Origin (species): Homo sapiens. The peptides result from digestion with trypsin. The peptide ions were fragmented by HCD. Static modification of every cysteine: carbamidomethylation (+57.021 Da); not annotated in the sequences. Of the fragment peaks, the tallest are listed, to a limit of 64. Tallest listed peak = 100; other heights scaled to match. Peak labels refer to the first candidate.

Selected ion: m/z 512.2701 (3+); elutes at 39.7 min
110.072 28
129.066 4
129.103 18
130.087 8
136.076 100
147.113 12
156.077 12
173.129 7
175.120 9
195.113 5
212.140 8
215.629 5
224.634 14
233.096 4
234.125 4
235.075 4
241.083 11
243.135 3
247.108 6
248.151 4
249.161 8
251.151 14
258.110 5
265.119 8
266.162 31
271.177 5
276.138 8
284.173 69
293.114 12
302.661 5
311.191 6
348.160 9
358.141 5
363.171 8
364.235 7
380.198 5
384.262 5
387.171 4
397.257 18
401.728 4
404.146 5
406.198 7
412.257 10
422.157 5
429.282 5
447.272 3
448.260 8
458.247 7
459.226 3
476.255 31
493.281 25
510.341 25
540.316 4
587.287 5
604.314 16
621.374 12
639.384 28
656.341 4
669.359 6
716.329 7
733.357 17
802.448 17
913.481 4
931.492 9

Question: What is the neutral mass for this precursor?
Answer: First m/z − 1.00728, then × 3: 1533.788 Da.

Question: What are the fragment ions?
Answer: 147.113 [y1] | 284.173 [y2] | 397.257 [y3] | 510.341 [y4] | 639.384 [y5] | 802.448 [y6] | 401.728 [y6^2+] | 931.492 [y7] | 276.138 [b2] | 363.171 [b3] | 476.255 [b4] | 604.314 [b5] | 302.661 [b5^2+] | 733.357 [b6] | 129.103 [y1-H2O] | 130.087 [y1-NH3] | 266.162 [y2-H2O] | 621.374 [y5-H2O] | 311.191 [y5-H2O^2+] | 913.481 [y7-H2O] | 212.140 [b2-CH4SO] | 412.257 [b4-CH4SO] | 458.247 [b4-H2O] | 459.226 [b4-NH3] | 540.316 [b5-CH4SO] | 587.287 [b5-NH3] | 669.359 [b6-CH4SO] | 716.329 [b6-NH3] | 448.260 [a4] | 235.075 [int M[Oxidation]S] | 243.135 [int EL] | 251.151 [int IH] | 258.110 [int QE] | 265.119 [int EY-CO] | 293.114 [int EY] | 348.160 [int M[Oxidation]SI] | 364.235 [int LIH] | 404.146 [int EYE-H2O] | 406.198 [int YEL] | 422.157 [int EYE] | 493.281 [int ELIH] | 110.072 [immonium H] | 136.076 [immonium Y]

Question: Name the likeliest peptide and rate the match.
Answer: KM[Oxidation]SIQEYELIHK
Estimated confidence: almost certain, 99%

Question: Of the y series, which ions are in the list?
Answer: y1, y2, y3, y4, y5, y6 and y7.

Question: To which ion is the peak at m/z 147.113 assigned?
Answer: The ion at m/z 147.113 is y1, corresponding to the last residue (K), charge 1+.

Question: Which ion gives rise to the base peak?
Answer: For m/z 136.076, the assignment is immonium Y: the immonium ion of tyrosine.

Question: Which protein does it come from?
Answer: Phosducin (PDC, P20941), residues 71 to 82.